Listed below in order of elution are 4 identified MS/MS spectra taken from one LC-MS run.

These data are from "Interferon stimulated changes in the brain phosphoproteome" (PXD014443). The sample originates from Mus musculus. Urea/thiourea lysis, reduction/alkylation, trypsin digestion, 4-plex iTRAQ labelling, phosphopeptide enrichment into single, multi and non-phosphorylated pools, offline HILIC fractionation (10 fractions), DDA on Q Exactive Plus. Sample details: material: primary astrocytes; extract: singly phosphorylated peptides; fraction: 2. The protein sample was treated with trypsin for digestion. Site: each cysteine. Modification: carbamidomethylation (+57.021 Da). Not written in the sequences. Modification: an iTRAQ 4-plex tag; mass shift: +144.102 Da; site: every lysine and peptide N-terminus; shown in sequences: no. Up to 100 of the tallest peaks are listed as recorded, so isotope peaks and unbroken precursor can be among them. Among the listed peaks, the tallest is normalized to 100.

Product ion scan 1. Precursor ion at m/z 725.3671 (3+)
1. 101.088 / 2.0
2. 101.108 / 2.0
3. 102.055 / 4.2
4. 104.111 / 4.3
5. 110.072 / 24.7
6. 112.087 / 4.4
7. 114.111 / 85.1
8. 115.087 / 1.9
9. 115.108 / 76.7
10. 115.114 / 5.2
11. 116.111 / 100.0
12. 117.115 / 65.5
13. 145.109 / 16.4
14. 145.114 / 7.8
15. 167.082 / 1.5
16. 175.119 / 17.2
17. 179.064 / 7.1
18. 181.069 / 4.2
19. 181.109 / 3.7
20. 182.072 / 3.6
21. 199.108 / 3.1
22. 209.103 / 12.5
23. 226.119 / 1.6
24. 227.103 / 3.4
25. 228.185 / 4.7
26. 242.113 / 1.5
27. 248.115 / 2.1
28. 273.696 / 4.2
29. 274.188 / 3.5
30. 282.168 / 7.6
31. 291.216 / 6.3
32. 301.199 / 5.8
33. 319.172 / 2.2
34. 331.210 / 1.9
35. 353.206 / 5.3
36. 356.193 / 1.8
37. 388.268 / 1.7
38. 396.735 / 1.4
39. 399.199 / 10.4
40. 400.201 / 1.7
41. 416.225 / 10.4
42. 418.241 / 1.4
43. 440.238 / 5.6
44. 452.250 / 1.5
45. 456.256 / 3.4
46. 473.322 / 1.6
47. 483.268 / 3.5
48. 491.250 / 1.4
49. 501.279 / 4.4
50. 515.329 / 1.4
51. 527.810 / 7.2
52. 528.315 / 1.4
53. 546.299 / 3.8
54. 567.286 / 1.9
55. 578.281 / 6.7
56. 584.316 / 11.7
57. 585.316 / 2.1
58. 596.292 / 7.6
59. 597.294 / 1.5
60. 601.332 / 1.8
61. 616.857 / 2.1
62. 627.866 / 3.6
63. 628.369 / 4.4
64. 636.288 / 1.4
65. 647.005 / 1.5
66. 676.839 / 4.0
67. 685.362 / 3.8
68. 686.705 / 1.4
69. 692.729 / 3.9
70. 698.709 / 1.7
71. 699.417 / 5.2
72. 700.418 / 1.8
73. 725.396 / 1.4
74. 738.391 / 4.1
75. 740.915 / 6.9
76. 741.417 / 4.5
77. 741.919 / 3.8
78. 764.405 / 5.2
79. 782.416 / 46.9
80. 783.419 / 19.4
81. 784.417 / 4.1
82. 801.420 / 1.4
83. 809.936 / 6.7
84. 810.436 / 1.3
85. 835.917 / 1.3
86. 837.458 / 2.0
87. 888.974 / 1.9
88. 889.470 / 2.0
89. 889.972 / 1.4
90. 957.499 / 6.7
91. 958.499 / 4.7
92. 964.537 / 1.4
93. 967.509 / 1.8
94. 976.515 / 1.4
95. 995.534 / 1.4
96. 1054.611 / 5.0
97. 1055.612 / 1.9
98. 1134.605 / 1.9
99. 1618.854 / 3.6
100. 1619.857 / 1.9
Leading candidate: HASSS[Phospho]PESLKPTPAPGSR
Assignment confidence: 0.85
Also possible: HASS[Phospho]SPESLKPTPAPGSR 0.15
Assigned peaks for the first candidate: 102.055 immonium E; 110.072 immonium H; 112.087 immonium R-NH3; 114.111 reporter ion; 115.108 reporter ion; 115.114 reporter ion; 116.111 reporter ion; 117.115 reporter ion; 145.109 whole tag; 175.119 y1; 199.108 internal PT; 226.119 internal APG; 227.103 internal PE; 242.113 internal PGS; 282.168 b1; 319.172 y3; 353.206 b2; 399.199 y4-NH3; 400.201 y4-NH3 13C; 416.225 y4; 440.238 b3; 473.322 internal SLK; 527.810 y9^2+; 528.315 y9^2+ 13C; 567.286 y6-NH3; 584.316 y6; 585.316 y6 13C; 596.292 b5-H3PO4; 597.294 b5-H3PO4 13C; 627.866 y11^2+; 628.369 y11^2+ 13C; 685.362 y7; 699.417 internal PESLK; 700.418 internal PESLK 13C; 740.915 y13^2+; 741.417 y13^2+ 13C; 741.919 y13^2+ 13C2; 764.405 y8-H2O; 782.416 y8; 783.419 y8 13C; 784.417 y8 13C2; 1054.611 y9; 1055.612 y9 13C

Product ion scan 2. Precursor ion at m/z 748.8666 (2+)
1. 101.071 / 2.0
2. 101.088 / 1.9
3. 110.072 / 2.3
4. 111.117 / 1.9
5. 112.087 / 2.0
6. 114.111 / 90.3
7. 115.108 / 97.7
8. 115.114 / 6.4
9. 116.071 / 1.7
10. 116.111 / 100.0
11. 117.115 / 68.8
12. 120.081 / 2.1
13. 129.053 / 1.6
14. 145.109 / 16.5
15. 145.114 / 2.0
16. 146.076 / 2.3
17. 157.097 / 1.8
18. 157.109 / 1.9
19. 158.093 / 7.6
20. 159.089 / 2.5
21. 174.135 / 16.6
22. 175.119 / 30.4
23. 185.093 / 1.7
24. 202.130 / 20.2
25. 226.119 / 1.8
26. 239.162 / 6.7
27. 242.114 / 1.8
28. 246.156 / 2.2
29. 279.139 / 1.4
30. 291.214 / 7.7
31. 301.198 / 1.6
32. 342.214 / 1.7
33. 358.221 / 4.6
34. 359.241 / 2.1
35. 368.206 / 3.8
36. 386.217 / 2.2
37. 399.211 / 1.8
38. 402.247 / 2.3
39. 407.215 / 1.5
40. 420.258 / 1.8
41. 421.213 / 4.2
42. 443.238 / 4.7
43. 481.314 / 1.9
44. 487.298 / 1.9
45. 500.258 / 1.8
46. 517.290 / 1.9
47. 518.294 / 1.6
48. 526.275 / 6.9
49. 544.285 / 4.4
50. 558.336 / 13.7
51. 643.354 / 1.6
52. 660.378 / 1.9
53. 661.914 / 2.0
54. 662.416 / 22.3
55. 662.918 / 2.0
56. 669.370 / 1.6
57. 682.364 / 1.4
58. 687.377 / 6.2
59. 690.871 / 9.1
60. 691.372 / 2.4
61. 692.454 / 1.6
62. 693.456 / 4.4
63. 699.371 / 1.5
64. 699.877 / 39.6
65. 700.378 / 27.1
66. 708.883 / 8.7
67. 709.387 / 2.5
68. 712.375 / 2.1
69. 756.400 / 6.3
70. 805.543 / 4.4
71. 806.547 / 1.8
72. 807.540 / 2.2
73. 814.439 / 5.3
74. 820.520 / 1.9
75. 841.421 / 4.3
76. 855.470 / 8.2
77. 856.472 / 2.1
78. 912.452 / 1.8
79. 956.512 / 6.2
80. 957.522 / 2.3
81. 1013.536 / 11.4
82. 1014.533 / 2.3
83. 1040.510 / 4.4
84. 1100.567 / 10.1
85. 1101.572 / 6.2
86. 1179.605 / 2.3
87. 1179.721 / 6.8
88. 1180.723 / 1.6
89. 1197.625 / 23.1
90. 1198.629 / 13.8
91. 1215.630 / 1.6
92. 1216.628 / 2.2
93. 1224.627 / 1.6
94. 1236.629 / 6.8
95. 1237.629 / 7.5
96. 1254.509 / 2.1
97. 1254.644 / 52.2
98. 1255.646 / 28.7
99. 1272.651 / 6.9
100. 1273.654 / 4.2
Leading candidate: GPSGTVS[Phospho]EAQLAR
Assignment confidence: 0.99
Assigned peaks: 101.071 immonium Q; 112.087 immonium R-NH3; 114.111 reporter ion; 115.108 reporter ion; 115.114 reporter ion; 116.111 reporter ion; 117.115 reporter ion; 145.109 whole tag; 157.097 internal PS-CO; 157.109 y1-H2O; 158.093 y1-NH3; 174.135 a1; 175.119 y1; 185.093 internal PS; 202.130 b1; 242.114 internal PSG; 246.156 y2; 342.214 y3-NH3; 358.221 a3; 359.241 y3; 368.206 b3-H2O; 386.217 b3; 443.238 b4; 487.298 y4; 526.275 b5-H2O; 544.285 b5; 558.336 y5; 643.354 b6; 669.370 y6-H2O; 687.377 y6; 699.877 prec-H3PO4^2+; 700.378 prec-H3PO4^2+ 13C; 712.375 b7-H3PO4; 756.400 y7-H3PO4; 841.421 b8-H3PO4; 855.470 y8-H3PO4; 856.472 y8-H3PO4 13C; 912.452 b9-H3PO4; 956.512 y9-H3PO4; 957.522 y9-H3PO4 13C; 1013.536 y10-H3PO4; 1014.533 y10-H3PO4 13C; 1040.510 b10-H3PO4; 1100.567 y11-H3PO4; 1101.572 y11-H3PO4 13C; 1197.625 y12-H3PO4; 1198.629 y12-H3PO4 13C; 1224.627 b12-H3PO4

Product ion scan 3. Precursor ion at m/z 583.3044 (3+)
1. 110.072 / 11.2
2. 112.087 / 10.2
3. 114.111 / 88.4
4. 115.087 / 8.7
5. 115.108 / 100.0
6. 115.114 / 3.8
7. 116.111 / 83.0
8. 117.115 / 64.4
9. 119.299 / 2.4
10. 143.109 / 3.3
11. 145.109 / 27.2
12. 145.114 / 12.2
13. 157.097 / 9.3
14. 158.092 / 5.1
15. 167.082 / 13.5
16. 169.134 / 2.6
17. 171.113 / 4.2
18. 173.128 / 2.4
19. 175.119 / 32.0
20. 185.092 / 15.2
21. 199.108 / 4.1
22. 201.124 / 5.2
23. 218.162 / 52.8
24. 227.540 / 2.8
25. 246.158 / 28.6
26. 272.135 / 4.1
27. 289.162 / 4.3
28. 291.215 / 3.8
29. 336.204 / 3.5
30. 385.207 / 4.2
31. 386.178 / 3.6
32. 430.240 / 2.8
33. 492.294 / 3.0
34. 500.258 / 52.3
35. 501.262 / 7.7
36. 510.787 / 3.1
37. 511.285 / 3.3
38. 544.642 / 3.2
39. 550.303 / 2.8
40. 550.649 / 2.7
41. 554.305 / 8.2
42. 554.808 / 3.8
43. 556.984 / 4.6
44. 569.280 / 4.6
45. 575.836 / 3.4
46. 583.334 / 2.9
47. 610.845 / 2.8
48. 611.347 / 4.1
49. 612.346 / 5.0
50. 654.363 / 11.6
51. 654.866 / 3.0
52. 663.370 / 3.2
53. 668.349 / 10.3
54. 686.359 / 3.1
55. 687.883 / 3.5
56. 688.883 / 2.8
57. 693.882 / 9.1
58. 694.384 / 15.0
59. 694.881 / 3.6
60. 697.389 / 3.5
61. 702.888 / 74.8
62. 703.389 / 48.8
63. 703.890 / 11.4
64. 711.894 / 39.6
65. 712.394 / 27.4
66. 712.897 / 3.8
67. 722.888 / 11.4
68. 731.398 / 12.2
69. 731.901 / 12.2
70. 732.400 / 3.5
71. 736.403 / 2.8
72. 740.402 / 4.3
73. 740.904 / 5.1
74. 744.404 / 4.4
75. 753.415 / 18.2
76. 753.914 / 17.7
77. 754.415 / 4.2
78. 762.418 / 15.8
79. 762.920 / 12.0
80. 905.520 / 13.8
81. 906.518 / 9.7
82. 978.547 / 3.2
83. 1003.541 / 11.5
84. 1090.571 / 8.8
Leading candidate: TPSISPVRVS[Phospho]PNNR
Assignment confidence: 0.90
Also possible: TPSIS[Phospho]PVRVSPNNR 0.05
Assigned peaks for the first candidate: 112.087 immonium R-NH3; 114.111 reporter ion; 115.108 reporter ion; 115.114 reporter ion; 116.111 reporter ion; 117.115 reporter ion; 145.109 whole tag; 157.097 internal PS-CO; 158.092 y1-NH3; 167.082 internal PS-H2O; 173.128 internal SI-CO; 175.119 y1; 185.092 internal PS; 201.124 internal SI; 218.162 a1; 246.158 b1; 272.135 y2-NH3; 289.162 y2; 385.207 internal PSIS; 386.178 y3-NH3; 430.240 b3; 500.258 y4; 501.262 y4 13C; 510.787 y9-H3PO4^2+; 511.285 y9-H3PO4^2+ 13C; 550.649 prec-H3PO4^3+; 554.305 y10-H3PO4^2+; 554.808 y10-H3PO4^2+ 13C; 569.280 y5-H3PO4; 575.836 b10-H3PO4^2+; 610.845 y11-H3PO4^2+; 611.347 y11-H3PO4^2+ 13C; 612.346 b5-H2O; 654.363 y12-H3PO4^2+; 654.866 y12-H3PO4^2+ 13C; 668.349 y6-H3PO4; 702.888 y13-H3PO4^2+; 703.389 y13-H3PO4^2+ 13C; 703.890 y13-H3PO4^2+ 13C2

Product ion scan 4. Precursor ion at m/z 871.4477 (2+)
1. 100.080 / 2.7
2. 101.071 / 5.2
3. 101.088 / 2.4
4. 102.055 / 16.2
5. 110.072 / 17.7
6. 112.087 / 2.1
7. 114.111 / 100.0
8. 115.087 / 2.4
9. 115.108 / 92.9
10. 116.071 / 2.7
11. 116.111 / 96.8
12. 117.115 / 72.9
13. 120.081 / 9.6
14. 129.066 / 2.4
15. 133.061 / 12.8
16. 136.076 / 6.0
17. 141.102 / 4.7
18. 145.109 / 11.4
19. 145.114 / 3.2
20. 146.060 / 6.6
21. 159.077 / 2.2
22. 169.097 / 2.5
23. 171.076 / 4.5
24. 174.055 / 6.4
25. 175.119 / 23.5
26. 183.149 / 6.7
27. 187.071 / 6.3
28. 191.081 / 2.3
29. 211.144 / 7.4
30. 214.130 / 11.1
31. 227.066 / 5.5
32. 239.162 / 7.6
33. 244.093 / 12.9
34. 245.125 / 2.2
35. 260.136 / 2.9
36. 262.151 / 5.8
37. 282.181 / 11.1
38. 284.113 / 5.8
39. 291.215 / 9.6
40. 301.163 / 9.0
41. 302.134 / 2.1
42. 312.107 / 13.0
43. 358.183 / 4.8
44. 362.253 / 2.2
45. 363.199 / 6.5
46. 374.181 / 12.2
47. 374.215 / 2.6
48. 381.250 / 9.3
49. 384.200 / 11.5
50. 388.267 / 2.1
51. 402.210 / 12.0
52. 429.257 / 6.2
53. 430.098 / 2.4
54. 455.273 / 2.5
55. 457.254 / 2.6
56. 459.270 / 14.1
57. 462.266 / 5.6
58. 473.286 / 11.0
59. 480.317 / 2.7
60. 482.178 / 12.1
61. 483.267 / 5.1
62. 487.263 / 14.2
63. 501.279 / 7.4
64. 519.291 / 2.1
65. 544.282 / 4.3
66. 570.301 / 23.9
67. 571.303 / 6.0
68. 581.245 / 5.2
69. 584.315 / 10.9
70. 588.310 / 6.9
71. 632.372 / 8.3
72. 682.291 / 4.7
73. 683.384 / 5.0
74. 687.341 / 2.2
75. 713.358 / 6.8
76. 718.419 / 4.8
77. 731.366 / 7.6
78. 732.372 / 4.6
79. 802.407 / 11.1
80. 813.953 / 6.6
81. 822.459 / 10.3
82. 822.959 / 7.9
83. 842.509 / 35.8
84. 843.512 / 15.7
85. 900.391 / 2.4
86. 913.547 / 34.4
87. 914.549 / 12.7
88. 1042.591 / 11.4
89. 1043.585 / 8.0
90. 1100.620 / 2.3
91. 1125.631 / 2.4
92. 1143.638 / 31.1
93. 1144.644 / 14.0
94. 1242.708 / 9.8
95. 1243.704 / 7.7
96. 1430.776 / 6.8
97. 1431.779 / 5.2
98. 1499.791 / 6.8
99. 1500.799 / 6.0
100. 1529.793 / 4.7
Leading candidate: S[Phospho]STVTEAPIAVVTSR
Assignment confidence: 0.95
Assigned peaks: 102.055 immonium E; 112.087 immonium R-NH3; 114.111 reporter ion; 115.108 reporter ion; 116.111 reporter ion; 117.115 reporter ion; 141.102 internal AP-CO; 145.109 whole tag; 169.097 internal AP; 175.119 y1; 183.149 internal PI-CO; 211.144 internal PI; 245.125 y2-NH3; 262.151 y2; 282.181 internal API; 284.113 a1; 301.163 b2-H3PO4; 302.134 internal TEA; 312.107 b1; 363.199 y3; 381.250 internal PIAV; 402.210 b3-H3PO4; 462.266 y4; 480.317 internal PIAVV; 482.178 b3-H2O; 501.279 b4-H3PO4; 581.245 b4-H2O; 632.372 y6; 682.291 b5-H2O; 731.366 b6-H3PO4; 732.372 b6-H3PO4 13C; 802.407 b7-H3PO4; 822.459 prec-H3PO4^2+; 822.959 prec-H3PO4^2+ 13C; 842.509 y8; 843.512 y8 13C; 900.391 b7; 913.547 y9; 914.549 y9 13C; 1042.591 y10; 1043.585 y10 13C; 1125.631 y11-H2O; 1143.638 y11; 1144.644 y11 13C; 1242.708 y12; 1243.704 y12 13C; 1430.776 y14; 1431.779 y14 13C